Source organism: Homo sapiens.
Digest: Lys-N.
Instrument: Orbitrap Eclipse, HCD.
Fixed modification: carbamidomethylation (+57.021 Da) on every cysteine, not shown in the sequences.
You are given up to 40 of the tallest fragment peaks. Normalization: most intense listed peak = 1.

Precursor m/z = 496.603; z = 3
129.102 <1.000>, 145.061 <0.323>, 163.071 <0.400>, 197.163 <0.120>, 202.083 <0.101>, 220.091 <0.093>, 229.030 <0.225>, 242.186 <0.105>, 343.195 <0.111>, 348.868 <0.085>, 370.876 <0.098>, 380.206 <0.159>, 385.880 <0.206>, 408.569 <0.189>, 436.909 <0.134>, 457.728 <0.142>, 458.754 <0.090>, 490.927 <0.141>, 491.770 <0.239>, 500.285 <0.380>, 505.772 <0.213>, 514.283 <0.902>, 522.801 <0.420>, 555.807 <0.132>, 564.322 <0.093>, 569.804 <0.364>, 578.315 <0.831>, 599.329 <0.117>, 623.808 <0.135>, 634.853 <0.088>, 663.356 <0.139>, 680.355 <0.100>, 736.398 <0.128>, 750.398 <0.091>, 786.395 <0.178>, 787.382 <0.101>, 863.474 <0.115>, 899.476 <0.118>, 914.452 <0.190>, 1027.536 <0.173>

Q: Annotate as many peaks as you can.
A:
  163.071 y2 +SG
  220.091 y3 +G
  623.808 y11 2+
  680.355 y12 2+ +L
  242.186 b2 +KL
  514.283 b8 2+
  578.315 b9 2+ +Q
  634.853 b10 2+ +I
  145.061 y2-H2O
  202.083 y3-H2O
  505.772 b8-NH3 2+
  569.804 b9-NH3 2+
  490.927 parent-NH3 3+

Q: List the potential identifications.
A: KLLESRYHQIGSG
Estimated confidence: high, 99%
Other candidates: none in contention

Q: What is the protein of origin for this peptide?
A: Heterogeneous nuclear ribonucleoprotein D-like (HNRNPDL, O14979), residues 289 to 301.

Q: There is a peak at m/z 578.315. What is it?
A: m/z 578.315 represents b9 2+, namely the first 9 residues (KLLESRYHQ), charge 2+.